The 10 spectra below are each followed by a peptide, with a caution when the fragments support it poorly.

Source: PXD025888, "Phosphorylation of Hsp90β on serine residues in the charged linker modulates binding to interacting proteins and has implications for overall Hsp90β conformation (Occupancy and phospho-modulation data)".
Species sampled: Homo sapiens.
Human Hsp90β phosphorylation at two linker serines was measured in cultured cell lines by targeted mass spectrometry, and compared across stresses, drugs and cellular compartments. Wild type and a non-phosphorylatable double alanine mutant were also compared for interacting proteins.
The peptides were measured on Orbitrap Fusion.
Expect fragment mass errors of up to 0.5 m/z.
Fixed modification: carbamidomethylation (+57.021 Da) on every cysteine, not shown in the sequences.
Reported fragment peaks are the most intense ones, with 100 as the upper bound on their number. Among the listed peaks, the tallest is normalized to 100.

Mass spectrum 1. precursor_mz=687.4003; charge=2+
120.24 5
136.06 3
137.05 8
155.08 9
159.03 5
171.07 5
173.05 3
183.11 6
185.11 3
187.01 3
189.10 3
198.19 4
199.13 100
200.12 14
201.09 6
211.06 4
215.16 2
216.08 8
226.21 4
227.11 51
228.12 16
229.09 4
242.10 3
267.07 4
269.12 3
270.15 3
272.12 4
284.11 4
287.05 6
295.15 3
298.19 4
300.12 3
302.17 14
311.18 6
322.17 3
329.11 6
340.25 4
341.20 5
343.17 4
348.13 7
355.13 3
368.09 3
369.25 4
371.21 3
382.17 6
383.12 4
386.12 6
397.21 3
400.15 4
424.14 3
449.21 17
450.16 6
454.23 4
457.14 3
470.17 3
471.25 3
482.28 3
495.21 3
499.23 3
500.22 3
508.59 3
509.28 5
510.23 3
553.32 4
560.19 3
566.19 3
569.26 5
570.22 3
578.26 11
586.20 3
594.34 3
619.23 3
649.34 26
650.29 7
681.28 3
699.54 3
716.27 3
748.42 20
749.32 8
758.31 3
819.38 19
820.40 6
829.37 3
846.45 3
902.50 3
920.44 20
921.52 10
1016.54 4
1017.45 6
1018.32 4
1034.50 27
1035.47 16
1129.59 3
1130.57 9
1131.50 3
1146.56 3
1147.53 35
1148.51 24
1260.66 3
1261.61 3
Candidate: IILNTAVAEFFK[Label:13C(6)15N(2)] (confidence 99%)
Molecular formula: C60[13C]6H104N12[15N]2O17
Monoisotopic mass: 1372.7846 Da
Error: +1.1 ppm
Observed mass: 1372.786 Da
Residues the ladder does not order: none
Ions assigned: y1-H2O 137.05; y1 155.08; a2 199.13; b2 227.11; y2-H2O 284.11; y2 302.17; b3-H2O 322.17; b3 340.25; y3 449.21; y3 isotope 450.16; b4 454.23; y4 578.26; y5 649.34; y5 isotope 650.29; y6 748.42; y6 isotope 749.32; y7 819.38; y7 isotope 820.40; y8-H2O 902.50; y8 920.44; y8 isotope 921.52; y9-H2O 1016.54; y9-NH3 1017.45; y9-NH3 isotope 1018.32; y9 1034.50; y9 isotope 1035.47; y10-H2O 1129.59; y10-NH3 1130.57; y10-NH3 isotope 1131.50; y10 1147.53; y10 isotope 1148.51; y11 1260.66

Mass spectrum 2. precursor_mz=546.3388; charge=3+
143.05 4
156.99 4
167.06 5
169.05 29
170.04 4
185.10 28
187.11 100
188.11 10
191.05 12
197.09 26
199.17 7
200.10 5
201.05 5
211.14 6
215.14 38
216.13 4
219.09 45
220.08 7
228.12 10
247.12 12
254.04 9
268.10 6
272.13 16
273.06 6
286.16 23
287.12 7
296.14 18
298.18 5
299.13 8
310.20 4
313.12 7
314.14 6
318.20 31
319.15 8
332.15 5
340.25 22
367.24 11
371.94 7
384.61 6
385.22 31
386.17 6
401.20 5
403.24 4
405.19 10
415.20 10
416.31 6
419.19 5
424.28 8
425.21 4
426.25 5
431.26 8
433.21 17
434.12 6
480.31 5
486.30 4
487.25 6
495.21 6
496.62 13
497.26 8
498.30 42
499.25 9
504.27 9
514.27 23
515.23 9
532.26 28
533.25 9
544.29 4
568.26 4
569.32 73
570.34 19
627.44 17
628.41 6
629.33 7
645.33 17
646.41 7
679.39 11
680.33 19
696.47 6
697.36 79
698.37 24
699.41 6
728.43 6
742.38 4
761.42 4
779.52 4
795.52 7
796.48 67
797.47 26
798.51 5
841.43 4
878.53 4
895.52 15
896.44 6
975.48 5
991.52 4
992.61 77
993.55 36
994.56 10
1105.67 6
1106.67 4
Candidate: TLAFVIPVVQALLSR[Label:13C(6)15N(4)] (confidence 99%)
Molecular formula: C71[13C]6H131N15[15N]4O19
Monoisotopic mass: 1635.9951 Da
Error: -0.3 ppm
Observed mass: 1635.995 Da
Residues the ladder does not order: T1-L2
Ions assigned: y1-H2O 167.06; y1 185.10; a2 187.11; b2-H2O 197.09; b2 215.14; y2-H2O 254.04; b3-H2O 268.10; y2 272.13; b3 286.16; y3-H2O 367.24; y3 385.22; y3 isotope 386.17; a4 405.19; b4-H2O 415.20; b4 433.21; b4 isotope 434.12; y4-H2O 480.31; y9++ 497.26; y4 498.30; y4 isotope 499.25; a5 504.27; b5-H2O 514.27; b5-H2O isotope 515.23; b5 532.26; b5 isotope 533.25; y5 569.32; b6 645.33; b6 isotope 646.41; y6-H2O 679.39; y6-NH3 680.33; y6 697.36; y6 isotope 698.37; b7 742.38; y7 796.48; y7 isotope 797.47; b8 841.43; y8-NH3 878.53; y8 895.52; y8 isotope 896.44; y9 992.61; y9 isotope 993.55; y10 1105.67; y10 isotope 1106.67

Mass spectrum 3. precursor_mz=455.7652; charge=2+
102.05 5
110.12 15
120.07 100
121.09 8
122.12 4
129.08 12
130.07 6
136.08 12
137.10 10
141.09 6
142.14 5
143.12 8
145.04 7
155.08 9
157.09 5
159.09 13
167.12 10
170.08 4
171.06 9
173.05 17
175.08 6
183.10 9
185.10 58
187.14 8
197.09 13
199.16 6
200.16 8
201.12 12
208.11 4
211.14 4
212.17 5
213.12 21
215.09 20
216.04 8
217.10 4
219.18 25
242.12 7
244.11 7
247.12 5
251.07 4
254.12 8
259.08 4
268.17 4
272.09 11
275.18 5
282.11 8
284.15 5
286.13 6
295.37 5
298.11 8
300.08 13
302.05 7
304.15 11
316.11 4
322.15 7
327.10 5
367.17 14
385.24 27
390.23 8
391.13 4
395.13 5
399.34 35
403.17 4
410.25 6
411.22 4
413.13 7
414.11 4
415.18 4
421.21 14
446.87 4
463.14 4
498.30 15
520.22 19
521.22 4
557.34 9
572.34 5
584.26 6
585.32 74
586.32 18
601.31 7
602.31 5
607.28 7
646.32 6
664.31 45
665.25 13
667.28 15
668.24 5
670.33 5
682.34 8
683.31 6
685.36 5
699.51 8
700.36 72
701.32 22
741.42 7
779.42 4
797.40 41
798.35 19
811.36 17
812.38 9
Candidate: IPDSIISR[Label:13C(6)15N(4)] (confidence 99%)
Molecular formula: C33[13C]6H69N7[15N]4O13
Monoisotopic mass: 909.5159 Da
Error: -0.1 ppm
Observed mass: 909.516 Da
Residues the ladder does not order: none
Ions assigned: y1-H2O 167.12; a2 183.10; y1 185.10; b2 211.14; y2-H2O 254.12; y2 272.09; a3 298.11; y3-H2O 367.17; y3 385.24; b4-H2O 395.13; y7++ 399.34; b4 413.13; y4 498.30; y5 585.32; y5 isotope 586.32; y6-H2O 682.34; y6 700.36; y6 isotope 701.32; y7-H2O 779.42; y7 797.40; y7 isotope 798.35

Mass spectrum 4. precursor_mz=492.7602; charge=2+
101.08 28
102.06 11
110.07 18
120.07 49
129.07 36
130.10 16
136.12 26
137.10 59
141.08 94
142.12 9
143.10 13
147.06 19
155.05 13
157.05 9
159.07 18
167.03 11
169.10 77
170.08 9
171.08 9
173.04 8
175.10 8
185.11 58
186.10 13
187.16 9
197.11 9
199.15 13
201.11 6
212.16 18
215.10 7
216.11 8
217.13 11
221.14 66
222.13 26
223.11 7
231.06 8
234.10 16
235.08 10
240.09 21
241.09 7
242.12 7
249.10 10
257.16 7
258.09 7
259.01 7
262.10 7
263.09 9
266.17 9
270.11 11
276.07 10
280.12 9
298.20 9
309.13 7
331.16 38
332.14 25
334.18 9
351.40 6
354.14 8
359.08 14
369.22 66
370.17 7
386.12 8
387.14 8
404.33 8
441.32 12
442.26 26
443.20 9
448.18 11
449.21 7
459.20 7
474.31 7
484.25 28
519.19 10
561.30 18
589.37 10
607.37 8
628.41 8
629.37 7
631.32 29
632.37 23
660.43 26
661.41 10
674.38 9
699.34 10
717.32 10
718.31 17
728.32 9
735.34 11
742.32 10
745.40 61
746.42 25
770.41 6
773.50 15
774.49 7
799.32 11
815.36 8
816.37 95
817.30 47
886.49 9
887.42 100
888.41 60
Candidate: PAANFDAIR[Label:13C(6)15N(4)] (confidence 99%)
Molecular formula: C37[13C]6H67N9[15N]4O13
Monoisotopic mass: 983.5064 Da
Error: -0.6 ppm
Observed mass: 983.506 Da
Residues the ladder does not order: none
Ions assigned: immonium F 120.07; a2 141.08; b2 169.10; y1 185.11; a3 212.16; b3 240.09; y2 298.20; b4 354.14; y3 369.22; y3 isotope 370.17; y4 484.25; y5 631.32; y6-NH3 728.32; y6 745.40; y6 isotope 746.42; y7 816.37; y7 isotope 817.30; y8 887.42; y8 isotope 888.41

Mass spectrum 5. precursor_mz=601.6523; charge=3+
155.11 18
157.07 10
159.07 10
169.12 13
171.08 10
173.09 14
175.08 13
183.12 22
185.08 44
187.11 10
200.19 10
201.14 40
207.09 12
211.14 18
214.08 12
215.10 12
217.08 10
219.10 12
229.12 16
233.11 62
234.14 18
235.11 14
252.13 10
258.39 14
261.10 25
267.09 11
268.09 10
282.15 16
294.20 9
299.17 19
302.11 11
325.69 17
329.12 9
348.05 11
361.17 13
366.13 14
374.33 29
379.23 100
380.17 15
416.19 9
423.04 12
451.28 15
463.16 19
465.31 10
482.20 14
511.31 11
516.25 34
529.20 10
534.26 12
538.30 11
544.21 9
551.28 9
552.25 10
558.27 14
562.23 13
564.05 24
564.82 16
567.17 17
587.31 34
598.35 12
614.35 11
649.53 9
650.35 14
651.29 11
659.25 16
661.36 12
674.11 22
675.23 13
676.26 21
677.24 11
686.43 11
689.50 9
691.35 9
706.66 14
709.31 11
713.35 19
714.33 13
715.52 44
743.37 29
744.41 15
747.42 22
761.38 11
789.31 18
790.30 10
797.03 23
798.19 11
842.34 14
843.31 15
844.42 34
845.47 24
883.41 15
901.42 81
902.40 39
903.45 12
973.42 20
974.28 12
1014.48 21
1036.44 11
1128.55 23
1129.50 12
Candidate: IPYSDVNIGTGVAHPPR[Label:13C(6)15N(4)] (confidence 99%)
Molecular formula: C74[13C]6H125N19[15N]4O24
Monoisotopic mass: 1801.9351 Da
Error: +0.0 ppm
Observed mass: 1801.935 Da
Residues the ladder does not order: I1-P2, S4-D5
Ions assigned: a2 183.12; y1 185.08; b2 211.14; y2 282.15; y3-H2O 361.17; y3 379.23; y3 isotope 380.17; y9++ 451.28; y4 516.25; y5 587.31; y12++ 614.35; y6 686.43; y14++ 715.52; y7 743.37; y7 isotope 744.41; b15++ or a7 761.38; b7 789.31; b7 isotope 790.30; y15++ 797.03; y8 844.42; y9 901.42; y10 1014.48; y11 1128.55; y11 isotope 1129.50

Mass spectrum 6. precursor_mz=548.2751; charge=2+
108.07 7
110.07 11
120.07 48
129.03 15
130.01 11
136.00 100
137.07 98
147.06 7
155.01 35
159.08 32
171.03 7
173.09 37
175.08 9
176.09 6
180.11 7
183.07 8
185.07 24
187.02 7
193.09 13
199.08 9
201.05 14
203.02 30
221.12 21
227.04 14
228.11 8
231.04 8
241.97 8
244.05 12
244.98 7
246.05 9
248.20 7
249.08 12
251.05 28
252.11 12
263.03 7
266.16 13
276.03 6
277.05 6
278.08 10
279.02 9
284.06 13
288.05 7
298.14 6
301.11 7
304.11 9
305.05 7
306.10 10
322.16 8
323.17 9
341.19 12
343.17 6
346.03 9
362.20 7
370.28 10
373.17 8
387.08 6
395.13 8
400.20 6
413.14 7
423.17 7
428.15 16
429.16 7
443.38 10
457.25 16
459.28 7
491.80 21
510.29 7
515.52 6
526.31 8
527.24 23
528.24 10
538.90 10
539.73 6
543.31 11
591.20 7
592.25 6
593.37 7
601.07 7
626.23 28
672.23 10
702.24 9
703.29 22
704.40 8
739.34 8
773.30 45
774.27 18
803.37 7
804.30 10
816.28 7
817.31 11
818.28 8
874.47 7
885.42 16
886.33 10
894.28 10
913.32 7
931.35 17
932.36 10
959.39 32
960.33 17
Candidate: no reliable match
Observed mass: 1094.536 Da

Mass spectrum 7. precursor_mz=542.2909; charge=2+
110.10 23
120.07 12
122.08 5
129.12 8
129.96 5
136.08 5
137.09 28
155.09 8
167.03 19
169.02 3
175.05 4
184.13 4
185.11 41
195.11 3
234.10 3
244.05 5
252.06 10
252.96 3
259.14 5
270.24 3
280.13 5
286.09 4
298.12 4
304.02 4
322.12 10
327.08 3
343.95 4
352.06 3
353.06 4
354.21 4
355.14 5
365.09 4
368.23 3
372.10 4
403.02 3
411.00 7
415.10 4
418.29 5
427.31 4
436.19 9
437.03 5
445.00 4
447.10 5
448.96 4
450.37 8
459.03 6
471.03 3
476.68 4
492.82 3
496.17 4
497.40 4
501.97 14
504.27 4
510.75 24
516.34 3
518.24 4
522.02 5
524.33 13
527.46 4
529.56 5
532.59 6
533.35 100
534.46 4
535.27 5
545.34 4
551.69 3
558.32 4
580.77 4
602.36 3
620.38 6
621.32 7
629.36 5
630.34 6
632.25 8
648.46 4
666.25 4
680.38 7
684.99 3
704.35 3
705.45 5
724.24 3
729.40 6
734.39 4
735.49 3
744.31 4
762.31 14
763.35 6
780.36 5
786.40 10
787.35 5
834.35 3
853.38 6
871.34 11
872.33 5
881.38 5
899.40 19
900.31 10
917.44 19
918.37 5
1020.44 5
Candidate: R[Label:13C(6)15N(4)]MGPPVGGHR[Label:13C(6)15N(4)] (confidence 99%)
Molecular formula: C32[13C]12H74N10[15N]8O11S
Monoisotopic mass: 1082.5671 Da
Error: +0.2 ppm
Observed mass: 1082.567 Da
Residues the ladder does not order: none
Ions assigned: immonium H 110.10; y1-H2O 167.03; y1 185.11; b2-H2O 280.13; b2 298.12; y2 322.12; a3 327.08; b3 355.14; y4 436.19; y5-NH3 518.24; precursor-H2O++ 533.35; y5 535.27; b6-H2O 630.34; y6 632.25; y7 729.40; b8-H2O 744.31; b8 762.31; b8 isotope 763.35; y8 786.40; y8 isotope 787.35; b9-H2O 881.38; b9 899.40; b9 isotope 900.31; y9 917.44; y9 isotope 918.37

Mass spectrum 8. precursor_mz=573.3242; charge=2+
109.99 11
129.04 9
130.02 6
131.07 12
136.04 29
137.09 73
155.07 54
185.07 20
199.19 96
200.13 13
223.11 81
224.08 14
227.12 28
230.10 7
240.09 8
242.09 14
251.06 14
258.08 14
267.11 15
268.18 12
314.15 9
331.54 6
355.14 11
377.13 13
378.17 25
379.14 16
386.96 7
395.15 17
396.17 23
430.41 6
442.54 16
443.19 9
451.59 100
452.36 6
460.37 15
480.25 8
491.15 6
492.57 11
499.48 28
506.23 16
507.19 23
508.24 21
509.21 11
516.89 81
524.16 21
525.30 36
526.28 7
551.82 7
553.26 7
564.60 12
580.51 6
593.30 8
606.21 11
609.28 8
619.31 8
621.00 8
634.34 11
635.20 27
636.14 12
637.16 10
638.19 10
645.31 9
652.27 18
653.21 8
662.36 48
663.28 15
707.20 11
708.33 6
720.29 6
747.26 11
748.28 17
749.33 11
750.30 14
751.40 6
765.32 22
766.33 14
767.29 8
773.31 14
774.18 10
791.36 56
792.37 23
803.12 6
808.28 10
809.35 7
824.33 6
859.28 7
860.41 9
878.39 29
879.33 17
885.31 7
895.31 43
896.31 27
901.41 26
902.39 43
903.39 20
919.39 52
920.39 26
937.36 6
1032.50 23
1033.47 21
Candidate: ILQEHEQIK[Label:13C(6)15N(2)] (confidence 99%)
Molecular formula: C44[13C]6H84N12[15N]2O16
Monoisotopic mass: 1144.6332 Da
Error: +0.6 ppm
Observed mass: 1144.634 Da
Residues the ladder does not order: none
Ions assigned: immonium H 109.99; y1-H2O 137.09; y1 155.07; a2 199.19; b2 227.12; y2 268.18; y5++ 331.54; b3 355.14; y3-H2O 378.17; y3 396.17; y7++ 460.37; y8++ 516.89; y4 525.30; y4 isotope 526.28; y5-NH3 645.31; y5 662.36; y5 isotope 663.28; b6 750.30; b6 isotope 751.40; y6-H2O 773.31; y6 791.36; y6 isotope 792.37; b7-H2O 860.41; b7 878.39; b7 isotope 879.33; y7-H2O 901.41; y7-NH3 902.39; y7-NH3 isotope 903.39; y7 919.39; y7 isotope 920.39; y8 1032.50

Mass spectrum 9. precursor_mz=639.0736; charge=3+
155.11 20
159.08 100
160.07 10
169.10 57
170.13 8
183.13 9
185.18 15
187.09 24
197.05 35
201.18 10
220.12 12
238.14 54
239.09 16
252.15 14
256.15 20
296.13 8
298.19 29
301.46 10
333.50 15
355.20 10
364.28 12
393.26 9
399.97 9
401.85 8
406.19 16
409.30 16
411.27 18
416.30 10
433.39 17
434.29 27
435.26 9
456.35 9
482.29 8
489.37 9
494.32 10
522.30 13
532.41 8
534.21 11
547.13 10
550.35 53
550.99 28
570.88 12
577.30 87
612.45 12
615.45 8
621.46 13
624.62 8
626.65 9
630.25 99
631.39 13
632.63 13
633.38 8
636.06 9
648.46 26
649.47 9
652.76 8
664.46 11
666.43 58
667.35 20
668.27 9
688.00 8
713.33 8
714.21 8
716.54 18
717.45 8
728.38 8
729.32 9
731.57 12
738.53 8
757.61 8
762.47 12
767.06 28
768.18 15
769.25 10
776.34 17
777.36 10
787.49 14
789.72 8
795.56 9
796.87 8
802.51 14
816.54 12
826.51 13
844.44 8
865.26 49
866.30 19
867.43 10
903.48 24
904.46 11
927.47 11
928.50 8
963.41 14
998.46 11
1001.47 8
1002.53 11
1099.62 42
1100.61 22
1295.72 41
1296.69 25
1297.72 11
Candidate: SVPVTK[Label:13C(6)15N(2)]PVPVTK[Label:13C(6)15N(2)]PITVTK[Label:13C(6)15N(2)] (confidence 99%)
Molecular formula: C70[13C]18H155N15[15N]6O24
Monoisotopic mass: 1914.1980 Da
Error: +0.5 ppm
Observed mass: 1914.199 Da
Residues the ladder does not order: S1-V2, P3-V4, P7-V8, P9-V10, P13-I14
Ions assigned: y1 155.11; a2 159.08; b2-H2O 169.10; b2 187.09; y2-H2O 238.14; y2 256.15; y3 355.20; y7++ 401.85; y4 456.35; y10++ 550.35; y16+++ 577.30; precursor-H2O+++ 633.38; y12++ or y6-H2O 648.46; y6 666.43; y6 isotope 667.35; y13++ 716.54; y14++ 767.06; y7 802.51; b8 or y15++ 816.54; y16++ 865.26; y8 903.48; y8 isotope 904.46; y10 1099.62; y10 isotope 1100.61; y12 1295.72; y12 isotope 1296.69

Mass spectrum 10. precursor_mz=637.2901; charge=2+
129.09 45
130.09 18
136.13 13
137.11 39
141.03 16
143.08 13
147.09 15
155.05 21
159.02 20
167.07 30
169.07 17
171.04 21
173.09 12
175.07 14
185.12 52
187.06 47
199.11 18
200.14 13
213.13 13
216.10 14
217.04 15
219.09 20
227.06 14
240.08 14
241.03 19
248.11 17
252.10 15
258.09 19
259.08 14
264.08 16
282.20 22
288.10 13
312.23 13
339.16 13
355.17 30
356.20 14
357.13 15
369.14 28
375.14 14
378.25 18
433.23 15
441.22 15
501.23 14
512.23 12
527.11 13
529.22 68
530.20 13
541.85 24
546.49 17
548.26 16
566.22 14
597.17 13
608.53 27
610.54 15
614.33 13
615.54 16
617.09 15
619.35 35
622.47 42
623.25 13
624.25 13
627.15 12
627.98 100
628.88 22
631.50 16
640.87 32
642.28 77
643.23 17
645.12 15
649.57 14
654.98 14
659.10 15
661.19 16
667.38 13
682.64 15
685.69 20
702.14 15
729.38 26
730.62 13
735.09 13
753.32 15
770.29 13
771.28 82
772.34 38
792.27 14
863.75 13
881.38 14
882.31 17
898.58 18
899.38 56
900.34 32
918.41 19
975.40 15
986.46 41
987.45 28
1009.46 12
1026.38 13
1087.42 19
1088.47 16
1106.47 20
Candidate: ADTSQEICSPR[Label:13C(6)15N(4)] (confidence 99%)
Molecular formula: C43[13C]6H82N12[15N]4O21S
Monoisotopic mass: 1272.5644 Da
Error: +1.0 ppm
Observed mass: 1272.566 Da
Residues the ladder does not order: A1-D2
Ions assigned: a2 159.02; y1-H2O 167.07; b2-H2O 169.07; y1 185.12; b2 187.06; y2 282.20; b3 288.10; b4-H2O 357.13; y3 369.14; b4 375.14; y4-NH3 512.23; y4 529.22; y4 isotope 530.20; y5-H2O 624.25; precursor-H2O++ 627.98; y5 642.28; y5 isotope 643.23; y6-H2O 753.32; y6 771.28; y6 isotope 772.34; y7-H2O 881.38; y7 899.38; y7 isotope 900.34; b9-NH3 975.40; y8 986.46; y8 isotope 987.45; y9 1087.42